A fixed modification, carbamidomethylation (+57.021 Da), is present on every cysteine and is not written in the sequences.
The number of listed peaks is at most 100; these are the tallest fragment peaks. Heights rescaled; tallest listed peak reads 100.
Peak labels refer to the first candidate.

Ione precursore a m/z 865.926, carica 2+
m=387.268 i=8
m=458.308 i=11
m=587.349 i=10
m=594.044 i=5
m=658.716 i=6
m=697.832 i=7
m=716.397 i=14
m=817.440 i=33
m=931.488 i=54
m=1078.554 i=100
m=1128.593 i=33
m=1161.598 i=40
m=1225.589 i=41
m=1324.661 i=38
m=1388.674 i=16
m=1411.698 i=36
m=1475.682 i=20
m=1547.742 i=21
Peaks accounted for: 387.268 -> y3+ | 458.308 -> y4+ | 587.349 -> y5+ | 716.397 -> y6+ | 817.440 -> y7+ | 931.488 -> y8+ | 1078.554 -> y9+ | 1225.589 -> y10+ | 1475.682 -> y12+ | 1324.661 -> y11-CH4SO+
Proposed sequence: ALASYM[+15.9949]FNTEEALVR (0.99)
Precursor neutral mass: 1729.837 Da | Stretches of unproven order: A1-A3, S4-Y5, L13-R15

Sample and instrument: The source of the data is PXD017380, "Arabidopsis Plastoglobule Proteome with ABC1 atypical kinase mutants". Material from Arabidopsis thaliana was analysed. Conditions of this sample: strain: Col-0; time: 2.5 weeks growth; medium: soil, 16 hour photoperiod. Proteins were digested with trypsin. Instrument = Q Exactive.